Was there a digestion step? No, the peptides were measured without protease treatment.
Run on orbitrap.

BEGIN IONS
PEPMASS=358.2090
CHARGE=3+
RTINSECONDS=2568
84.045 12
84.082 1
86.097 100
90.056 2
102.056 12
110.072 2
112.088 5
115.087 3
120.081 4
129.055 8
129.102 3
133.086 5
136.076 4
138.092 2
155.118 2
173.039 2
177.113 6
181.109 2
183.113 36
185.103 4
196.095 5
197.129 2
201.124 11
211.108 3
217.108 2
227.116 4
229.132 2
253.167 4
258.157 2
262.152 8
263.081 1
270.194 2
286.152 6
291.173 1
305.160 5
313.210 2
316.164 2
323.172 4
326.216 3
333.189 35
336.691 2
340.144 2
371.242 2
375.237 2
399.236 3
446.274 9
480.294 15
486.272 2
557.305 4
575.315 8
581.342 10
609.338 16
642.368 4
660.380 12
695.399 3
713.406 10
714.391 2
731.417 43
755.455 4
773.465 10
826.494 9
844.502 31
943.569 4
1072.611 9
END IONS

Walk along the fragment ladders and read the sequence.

A precursor at m/z 358.2090 with charge 3+ means a neutral mass of 1071.605 Da.

From the C-terminus, the y series, with water plus one proton (19.018) as its origin:
y1 90.056: +71.038 = A
y3 333.189: +243.133 = a gap (could be D + K, or R + S, in either order)
y4 446.274: +113.085 = L/I
y5 575.315: +129.041 = E
y6 731.417: +156.102 = R
y7 844.502: +113.085 = L/I
y8 943.569: +99.067 = V
Subtract the last y ion from the whole peptide (MH+): 129.04 = E

From these steps alone: EVLREL[gap 243.133]A. Any L could be I.

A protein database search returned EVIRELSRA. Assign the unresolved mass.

The gap of 243.133 is SR, calculated 243.133.
Peptide mass: 1071.604 Da (calculated).

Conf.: 99%
Peak identities:
- 90.056: y1
- 333.189: y3
- 446.274: y4
- 575.315: y5
- 731.417: y6
- 844.502: y7
- 943.569: y8
- 229.132: y2-NH3
- 316.164: y3-NH3
- 557.305: y5-H2O
- 713.406: y6-H2O
- 714.391: y6-NH3
- 826.494: y7-H2O
- 211.108: b2-H2O
- 480.294: b4-H2O
- 609.338: b5-H2O
- 102.056: a1
- 201.124: a2
- 1072.611: p
- 258.157: internal RE-CO
- 270.194: internal IR
- 286.152: internal RE
- 399.236: internal IRE
- 84.045: imm E-H2O
- 86.097: imm L/I
- 112.088: imm R-NH3